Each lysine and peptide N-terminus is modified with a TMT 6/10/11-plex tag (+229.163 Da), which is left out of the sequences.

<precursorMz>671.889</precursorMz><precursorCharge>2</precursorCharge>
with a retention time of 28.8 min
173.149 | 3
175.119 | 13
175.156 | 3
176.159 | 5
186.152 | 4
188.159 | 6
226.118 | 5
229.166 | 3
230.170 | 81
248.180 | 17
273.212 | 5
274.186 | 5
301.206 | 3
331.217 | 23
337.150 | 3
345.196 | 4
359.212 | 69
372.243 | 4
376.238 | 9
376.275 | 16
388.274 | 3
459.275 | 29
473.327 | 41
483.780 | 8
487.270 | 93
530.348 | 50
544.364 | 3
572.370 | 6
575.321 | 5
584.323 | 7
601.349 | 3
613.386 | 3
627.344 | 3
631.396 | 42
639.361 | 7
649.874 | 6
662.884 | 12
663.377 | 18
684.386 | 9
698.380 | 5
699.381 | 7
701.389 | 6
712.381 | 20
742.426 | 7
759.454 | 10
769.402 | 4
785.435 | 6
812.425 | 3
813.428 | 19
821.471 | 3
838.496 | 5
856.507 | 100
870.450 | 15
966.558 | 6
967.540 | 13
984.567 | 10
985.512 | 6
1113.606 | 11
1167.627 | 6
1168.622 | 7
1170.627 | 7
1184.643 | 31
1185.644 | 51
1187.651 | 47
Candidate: EQPQTGPK
Probability correct: 99%
PTMs: only the fixed ones; Calculated mass: 1341.7658 Da; Share of listed intensity explained: 69%; Cleavages seen: 7 of 7; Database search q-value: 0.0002; Precursor neutral mass: 1341.763 Da; Residues whose order the peaks leave open: none
Fragment assignments:
y6 856.507
b2 487.270
cleaved tag 230.170
b1 359.212
y3 530.348
y4 631.396
y2 473.327
a2 459.275
a1 331.217
b4 712.381
b5 813.428
prec-NH3++ 663.377
y1 376.275
b6 870.450
y7-NH3 967.540
prec-H2O++ 662.884
y5 759.454
y7 984.567
a4 684.386
y7-H2O++ 483.780
b3 584.323
y5-NH3 742.426
a5 785.435
y7-H2O 966.558
int(QP) 226.118
y6-H2O 838.496
y4-H2O 613.386

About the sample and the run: The sample derives from Drosophila melanogaster. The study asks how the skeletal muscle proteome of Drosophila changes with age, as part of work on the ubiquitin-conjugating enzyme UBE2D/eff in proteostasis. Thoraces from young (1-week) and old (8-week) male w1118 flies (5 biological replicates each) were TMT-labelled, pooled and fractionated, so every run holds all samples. Experimental condition: run type: fraction series; strain: w1118; material: thorax (skeletal muscle), male; mixed conditions: age 1 week and 8 weeks; fraction: 5. For digestion, trypsin was used. Setup: Orbitrap Fusion, HCD.